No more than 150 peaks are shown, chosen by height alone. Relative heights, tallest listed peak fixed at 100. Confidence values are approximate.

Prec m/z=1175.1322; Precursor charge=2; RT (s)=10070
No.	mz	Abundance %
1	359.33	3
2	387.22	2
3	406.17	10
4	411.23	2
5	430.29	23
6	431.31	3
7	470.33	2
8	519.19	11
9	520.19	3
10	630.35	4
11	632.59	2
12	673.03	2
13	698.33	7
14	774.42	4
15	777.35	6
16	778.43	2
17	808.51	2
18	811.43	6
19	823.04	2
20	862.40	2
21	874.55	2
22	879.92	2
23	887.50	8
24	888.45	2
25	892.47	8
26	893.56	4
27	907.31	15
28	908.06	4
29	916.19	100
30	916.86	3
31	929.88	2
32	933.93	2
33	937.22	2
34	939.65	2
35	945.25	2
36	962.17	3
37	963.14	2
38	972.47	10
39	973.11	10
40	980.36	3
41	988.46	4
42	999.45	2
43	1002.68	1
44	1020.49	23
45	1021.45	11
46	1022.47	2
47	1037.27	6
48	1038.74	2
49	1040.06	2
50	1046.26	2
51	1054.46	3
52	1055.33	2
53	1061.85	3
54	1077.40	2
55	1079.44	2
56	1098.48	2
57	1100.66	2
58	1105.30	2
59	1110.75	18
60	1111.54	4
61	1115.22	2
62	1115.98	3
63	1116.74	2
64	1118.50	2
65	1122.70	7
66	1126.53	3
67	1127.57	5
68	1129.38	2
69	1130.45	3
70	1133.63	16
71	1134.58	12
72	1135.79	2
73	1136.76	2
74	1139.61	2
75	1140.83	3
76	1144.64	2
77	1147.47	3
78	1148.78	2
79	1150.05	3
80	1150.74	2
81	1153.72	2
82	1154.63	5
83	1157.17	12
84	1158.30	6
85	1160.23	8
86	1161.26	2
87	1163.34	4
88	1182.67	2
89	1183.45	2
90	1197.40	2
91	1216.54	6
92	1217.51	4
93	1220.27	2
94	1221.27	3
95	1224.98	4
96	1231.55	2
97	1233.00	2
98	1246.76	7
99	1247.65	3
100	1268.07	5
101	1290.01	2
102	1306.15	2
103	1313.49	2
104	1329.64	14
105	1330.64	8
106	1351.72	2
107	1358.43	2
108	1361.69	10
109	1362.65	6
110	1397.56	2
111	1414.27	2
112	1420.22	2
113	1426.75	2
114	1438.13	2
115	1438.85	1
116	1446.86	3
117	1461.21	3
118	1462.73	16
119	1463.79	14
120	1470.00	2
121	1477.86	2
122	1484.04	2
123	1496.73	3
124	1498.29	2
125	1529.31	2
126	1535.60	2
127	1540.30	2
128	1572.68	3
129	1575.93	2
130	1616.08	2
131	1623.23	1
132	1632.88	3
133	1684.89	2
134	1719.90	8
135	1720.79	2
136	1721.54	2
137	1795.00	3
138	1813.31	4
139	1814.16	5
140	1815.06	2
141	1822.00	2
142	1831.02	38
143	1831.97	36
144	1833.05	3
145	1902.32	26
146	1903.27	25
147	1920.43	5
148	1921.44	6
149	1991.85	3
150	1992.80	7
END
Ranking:
1. (ac)-SFEIPTGLTDLLQDFTVAVLK (confidence 99%)
Chemical formula: C109H173N23O34; Calculated mass: 2348.2515 Da; Mass error: -0.7 ppm; Explained intensity: 56%; Backbone bonds with an ion: 15 of 20; Measured neutral mass: 2348.250 Da
Interpreted peaks: y3 359.33, b3 406.17, y4 430.29, y4 13C 431.31, b4 519.19, b4 13C 520.19, y6 630.35, b7 774.42, y7 777.35, y7 13C 778.43, y8-H2O 874.55, b8 887.50, b8 13C 888.45, y8 892.47, y8 13C 893.56, y17++ 916.19, y18++ 972.47, b9 988.46, y9 1020.49, y9 13C 1021.45, y20++ 1110.75, y10 1133.63, y10 13C 1134.58, b11 1216.54, b11 13C 1217.51, y11 1246.76, y11 13C 1247.65, b12 1329.64, b12 13C 1330.64, y12 1361.69, y12 13C 1362.65, y13 1462.73, y13 13C 1463.79, b14 1572.68, y14 1575.93, y15 1632.88, b15 1719.90, b15 13C 1720.79, y17 1831.02, y17 13C 1831.97

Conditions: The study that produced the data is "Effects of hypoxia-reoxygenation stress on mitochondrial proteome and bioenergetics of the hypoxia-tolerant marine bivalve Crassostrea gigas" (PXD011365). The sample analysed here came from Magallana gigas. Enzymatic digestion was performed using trypsin. Fragmentation technique: CID. Expect fragment mass errors of up to 0.5 m/z.